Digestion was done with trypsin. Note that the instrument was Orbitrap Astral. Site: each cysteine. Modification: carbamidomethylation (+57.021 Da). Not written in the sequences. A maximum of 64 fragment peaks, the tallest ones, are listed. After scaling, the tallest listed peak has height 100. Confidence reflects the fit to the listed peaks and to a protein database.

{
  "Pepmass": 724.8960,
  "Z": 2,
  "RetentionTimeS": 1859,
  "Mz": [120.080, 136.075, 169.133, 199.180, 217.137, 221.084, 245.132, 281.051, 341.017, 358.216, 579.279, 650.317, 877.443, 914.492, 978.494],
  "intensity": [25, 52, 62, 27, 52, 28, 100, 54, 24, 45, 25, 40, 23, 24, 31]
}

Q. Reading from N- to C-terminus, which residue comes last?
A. It is lysine (K).

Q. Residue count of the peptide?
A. The peptide has 13 residues.

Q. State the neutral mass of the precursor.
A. 1447.777 Da = 2 × (m/z − 1.00728).

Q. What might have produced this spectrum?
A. LMLLTNIAGLM[Oxidation]DK
Match probability: 99%

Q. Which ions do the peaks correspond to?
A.
a2	217.137
b2	245.132
b3	358.216
y5	579.279
y6	650.317
y8	877.443
y9-64	914.492
y9	978.494

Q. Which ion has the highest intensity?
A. m/z 245.132 is due to b2, that is, the first 2 residues (LM), charge 1+.

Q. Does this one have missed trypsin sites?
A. None present.

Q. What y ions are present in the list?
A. y5, y6, y8 and y9.